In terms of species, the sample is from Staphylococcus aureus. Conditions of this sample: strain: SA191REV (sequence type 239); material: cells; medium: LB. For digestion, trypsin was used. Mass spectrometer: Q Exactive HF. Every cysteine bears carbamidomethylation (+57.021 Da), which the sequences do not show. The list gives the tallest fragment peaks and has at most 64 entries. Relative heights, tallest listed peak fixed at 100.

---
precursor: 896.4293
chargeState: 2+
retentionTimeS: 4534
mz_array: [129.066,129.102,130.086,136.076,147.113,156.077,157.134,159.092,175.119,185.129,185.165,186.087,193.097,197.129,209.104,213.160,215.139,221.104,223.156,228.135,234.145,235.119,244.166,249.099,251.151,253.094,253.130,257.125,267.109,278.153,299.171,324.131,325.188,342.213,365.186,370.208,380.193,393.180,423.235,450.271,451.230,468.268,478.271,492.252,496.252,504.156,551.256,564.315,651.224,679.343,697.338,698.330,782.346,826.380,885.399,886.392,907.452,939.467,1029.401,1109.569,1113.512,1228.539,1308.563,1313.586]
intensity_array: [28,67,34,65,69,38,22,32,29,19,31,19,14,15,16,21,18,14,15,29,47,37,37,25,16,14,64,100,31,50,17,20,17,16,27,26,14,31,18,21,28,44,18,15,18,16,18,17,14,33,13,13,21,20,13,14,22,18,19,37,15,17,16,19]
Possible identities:
#1 AIEHLDIDYTEVDMK [almost certain]
Theoretical neutral mass: 1790.8397 Da | Error: +2.4 ppm | Intensity explained: 32% | Backbone bonds with an ion: 9 of 14 | Precursor neutral mass: 1790.844 Da
Interpreted peaks: y(1)-H2O+ at 129.102; y(1)-NH3+ at 130.086; Y immonium at 136.076; y(1)+ at 147.113; a(2)+ at 157.134; b(2)+ at 185.129; y(2)+ at 278.153; IEH internal at 380.193; y(3)+ at 393.180; a(4)+ at 423.235; b(4)+ at 451.230; y(4)+ at 492.252; b(5)+ at 564.315; b(6)+ at 679.343; y(7)+ at 885.399; b(8)+ at 907.452; y(9)+ at 1113.512; y(10)+ at 1228.539